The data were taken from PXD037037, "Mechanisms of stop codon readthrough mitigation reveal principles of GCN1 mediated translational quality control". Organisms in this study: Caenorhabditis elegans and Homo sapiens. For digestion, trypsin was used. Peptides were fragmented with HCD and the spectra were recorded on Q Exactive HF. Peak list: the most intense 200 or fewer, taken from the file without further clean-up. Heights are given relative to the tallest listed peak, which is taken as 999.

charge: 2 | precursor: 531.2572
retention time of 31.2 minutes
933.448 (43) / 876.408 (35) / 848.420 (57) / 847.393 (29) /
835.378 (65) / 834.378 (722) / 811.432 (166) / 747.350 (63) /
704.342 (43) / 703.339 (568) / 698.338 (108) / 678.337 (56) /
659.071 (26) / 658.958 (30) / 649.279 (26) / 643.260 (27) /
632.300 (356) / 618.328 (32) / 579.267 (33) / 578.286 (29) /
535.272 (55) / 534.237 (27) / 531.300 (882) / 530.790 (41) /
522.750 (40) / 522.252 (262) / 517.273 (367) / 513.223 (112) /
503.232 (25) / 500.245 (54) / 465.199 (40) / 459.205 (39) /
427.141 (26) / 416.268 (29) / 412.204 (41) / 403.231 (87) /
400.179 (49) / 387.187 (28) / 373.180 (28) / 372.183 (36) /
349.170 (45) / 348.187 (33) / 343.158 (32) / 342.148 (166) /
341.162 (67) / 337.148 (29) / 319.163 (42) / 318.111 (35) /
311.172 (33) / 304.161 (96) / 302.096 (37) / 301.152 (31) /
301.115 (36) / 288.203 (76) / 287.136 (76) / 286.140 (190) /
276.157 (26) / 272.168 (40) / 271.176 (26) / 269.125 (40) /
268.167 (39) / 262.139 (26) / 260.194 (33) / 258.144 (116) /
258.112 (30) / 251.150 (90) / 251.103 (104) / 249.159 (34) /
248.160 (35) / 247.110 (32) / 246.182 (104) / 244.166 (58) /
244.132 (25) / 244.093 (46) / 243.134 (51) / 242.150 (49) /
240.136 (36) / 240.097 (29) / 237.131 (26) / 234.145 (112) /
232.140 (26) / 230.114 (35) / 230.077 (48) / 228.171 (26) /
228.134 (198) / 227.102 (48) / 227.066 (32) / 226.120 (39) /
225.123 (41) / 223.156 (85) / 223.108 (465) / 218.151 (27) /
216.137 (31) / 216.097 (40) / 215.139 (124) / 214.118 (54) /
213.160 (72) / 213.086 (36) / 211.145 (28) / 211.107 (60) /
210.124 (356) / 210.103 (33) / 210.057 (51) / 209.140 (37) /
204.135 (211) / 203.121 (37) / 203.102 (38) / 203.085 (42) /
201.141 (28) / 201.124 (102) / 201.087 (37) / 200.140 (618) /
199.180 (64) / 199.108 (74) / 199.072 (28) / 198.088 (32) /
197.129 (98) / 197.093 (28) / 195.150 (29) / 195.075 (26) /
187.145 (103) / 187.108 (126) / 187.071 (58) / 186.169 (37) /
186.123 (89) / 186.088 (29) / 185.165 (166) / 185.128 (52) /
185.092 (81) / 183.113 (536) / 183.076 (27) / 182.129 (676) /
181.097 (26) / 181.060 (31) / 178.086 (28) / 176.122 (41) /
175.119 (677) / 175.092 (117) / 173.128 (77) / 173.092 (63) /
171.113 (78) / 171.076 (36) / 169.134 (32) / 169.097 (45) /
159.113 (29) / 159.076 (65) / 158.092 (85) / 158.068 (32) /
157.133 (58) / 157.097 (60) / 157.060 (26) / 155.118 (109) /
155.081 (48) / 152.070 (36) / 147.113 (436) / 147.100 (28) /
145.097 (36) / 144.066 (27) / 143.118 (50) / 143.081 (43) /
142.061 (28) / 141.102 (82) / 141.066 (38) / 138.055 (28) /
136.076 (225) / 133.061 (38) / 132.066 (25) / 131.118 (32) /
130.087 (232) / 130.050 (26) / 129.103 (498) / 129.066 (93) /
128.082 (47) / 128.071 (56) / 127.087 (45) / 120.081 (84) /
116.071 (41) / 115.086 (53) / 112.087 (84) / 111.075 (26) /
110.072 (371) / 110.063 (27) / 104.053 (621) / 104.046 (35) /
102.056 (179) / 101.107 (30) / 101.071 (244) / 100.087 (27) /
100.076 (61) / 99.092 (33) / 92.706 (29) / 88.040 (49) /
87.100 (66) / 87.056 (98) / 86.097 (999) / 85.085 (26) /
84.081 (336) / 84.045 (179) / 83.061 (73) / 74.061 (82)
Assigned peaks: 175.119 (y(1)); 304.161 (y(2)); 403.231 (y(3)); 517.273 (y(4)); 632.300 (y(5)); 703.339 (y(6)); 834.378 (y(7)); 933.448 (y(8)); 228.134 (b(2)); 158.092 (y(1)-NH3); 287.136 (y(2)-NH3); 500.245 (y(4)-NH3); 210.124 (b(2)-H2O); 211.107 (b(2)-NH3); 341.162 (b(3)-H2O); 342.148 (b(3)-NH3); 412.204 (b(4)-H2O); 101.071 (a(1)); 200.140 (a(2)); 522.252 (prec-H2O 2+); 301.115 (int(ADN)); 318.111 (int(MAD)); 84.045 (imm. E-H2O); 87.056 (imm. N); 88.040 (imm. D); 102.056 (imm. E); 104.053 (imm. M); 112.087 (imm. R-NH3); 176.122 (y(1) iso1); 201.141 (a(2) iso1); 522.750 (prec-H2O 2+ iso1); 704.342 (y(6) iso1); 835.378 (y(7) iso1)
Top candidate: QVMADNVER
How sure: 99%
Theoretical neutral mass: 1060.4971 Da
Mass error: +2.5 ppm
Share of listed intensity explained: 33%
Protein's organism: Caenorhabditis elegans
Neutral mass: 1060.500 Da
Order not fixed by the main ion series: none